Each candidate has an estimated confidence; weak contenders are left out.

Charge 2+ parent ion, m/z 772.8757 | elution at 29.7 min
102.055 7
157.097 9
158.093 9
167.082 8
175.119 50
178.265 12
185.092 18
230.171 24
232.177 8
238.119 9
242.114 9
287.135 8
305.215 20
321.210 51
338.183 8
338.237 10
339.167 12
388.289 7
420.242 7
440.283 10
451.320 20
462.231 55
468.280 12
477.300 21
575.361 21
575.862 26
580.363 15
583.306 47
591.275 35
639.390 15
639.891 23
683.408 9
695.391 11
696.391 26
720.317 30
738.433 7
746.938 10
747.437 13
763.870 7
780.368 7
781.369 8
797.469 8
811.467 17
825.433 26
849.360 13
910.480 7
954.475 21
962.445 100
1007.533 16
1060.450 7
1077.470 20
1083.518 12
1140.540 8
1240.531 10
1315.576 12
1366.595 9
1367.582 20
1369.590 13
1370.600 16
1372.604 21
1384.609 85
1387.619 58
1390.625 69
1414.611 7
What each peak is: y1 at 175.119, y4 at 462.231, y5 at 591.275, y6 at 720.317, y7 at 849.360, y8 at 962.445, y9 at 1077.470, b1 at 468.280, b2 at 583.306, b3 at 696.391, b4 at 825.433, b5 at 954.475, b6 at 1083.518, b7 at 1140.540, y1-NH3 at 158.093, y2-NH3 at 287.135, y9-NH3 at 1060.450, a1 at 440.283, parent-H2O^2 at 763.870, imm E at 102.055, cleaved tag at 305.215
Match: (tmtpro)-YDIEEEGTER [confident, 99%]
Theoretical neutral mass: 1543.7327 Da
Error: +2.7 ppm
Cleavages seen: 8 of 9
Species: Mus musculus
Order not shown by the fragments: T8-E9

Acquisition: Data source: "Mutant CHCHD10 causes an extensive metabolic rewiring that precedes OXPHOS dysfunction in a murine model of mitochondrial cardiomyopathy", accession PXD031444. Sample organism: Mus musculus. The sample: material: heart. Proteins were cut into peptides with trypsin. Spectra were recorded on Orbitrap Fusion Lumos using HCD fragmentation.